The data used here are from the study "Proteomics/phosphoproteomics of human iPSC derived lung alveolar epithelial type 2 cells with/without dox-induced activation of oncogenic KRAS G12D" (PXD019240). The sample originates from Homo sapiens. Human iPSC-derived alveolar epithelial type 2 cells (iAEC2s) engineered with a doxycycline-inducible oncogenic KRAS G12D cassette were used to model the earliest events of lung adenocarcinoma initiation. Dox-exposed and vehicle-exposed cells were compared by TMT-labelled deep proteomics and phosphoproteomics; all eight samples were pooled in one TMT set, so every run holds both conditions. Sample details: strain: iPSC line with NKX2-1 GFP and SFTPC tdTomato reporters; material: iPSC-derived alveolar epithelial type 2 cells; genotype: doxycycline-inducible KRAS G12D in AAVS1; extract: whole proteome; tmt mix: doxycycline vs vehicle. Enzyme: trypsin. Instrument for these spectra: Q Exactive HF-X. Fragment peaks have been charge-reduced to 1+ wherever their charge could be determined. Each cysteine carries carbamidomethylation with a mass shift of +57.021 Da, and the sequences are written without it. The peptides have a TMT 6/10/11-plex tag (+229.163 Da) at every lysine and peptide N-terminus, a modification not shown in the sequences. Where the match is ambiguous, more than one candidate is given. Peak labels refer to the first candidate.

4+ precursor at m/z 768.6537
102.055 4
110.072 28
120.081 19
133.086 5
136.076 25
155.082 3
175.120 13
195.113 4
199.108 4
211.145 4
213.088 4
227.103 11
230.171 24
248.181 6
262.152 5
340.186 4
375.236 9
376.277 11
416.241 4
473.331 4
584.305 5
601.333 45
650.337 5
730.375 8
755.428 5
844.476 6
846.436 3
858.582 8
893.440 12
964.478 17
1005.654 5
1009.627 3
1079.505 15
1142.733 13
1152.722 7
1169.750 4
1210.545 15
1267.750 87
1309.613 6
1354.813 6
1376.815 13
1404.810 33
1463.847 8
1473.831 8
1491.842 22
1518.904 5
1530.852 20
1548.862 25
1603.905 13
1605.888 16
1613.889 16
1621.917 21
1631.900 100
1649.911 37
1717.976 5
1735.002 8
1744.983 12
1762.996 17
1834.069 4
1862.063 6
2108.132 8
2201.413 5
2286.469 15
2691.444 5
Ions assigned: 175.120 -> y1 +R, 262.152 -> y2 +S, 375.236 -> y3 +I, 601.333 -> y5 +PE, 730.375 -> y6 +E, 893.440 -> y7 +Y, 964.478 -> y8 +A, 1079.505 -> y9 +D, 1210.545 -> y10 +M, 1309.613 -> y11 +V, 858.582 -> b4, 1005.654 -> b5 +F, 1152.722 -> b6 +F, 1267.750 -> b7 +D, 1404.810 -> b8 +H, 1491.842 -> b9 +S, 1548.862 -> b10 +G, 1649.911 -> b11 +T, 1762.996 -> b12 +L, 1862.063 -> b13 +V, 2108.132 -> b15 +MD, 584.305 -> y5-NH3, 1473.831 -> b9-H2O, 1530.852 -> b10-H2O, 1631.900 -> b11-H2O, 1744.983 -> b12-H2O, 473.331 -> a3, 1376.815 -> a8, 1463.847 -> a9, 1621.917 -> a11, 1735.002 -> a12, 1834.069 -> a13, 199.108 -> internal EP-CO, 227.103 -> internal EP, 340.186 -> internal PEI, 102.055 -> imm. E, 110.072 -> imm. H, 120.081 -> imm. F, 136.076 -> imm. Y, 230.171 -> tag ion
Rank 1: SIAKFFDHSGTLVMDAYEPEISR
Probability: 99%
Precursor neutral mass: 3070.586 Da | Residues whose order the peaks leave open: S1-K4, P19-E20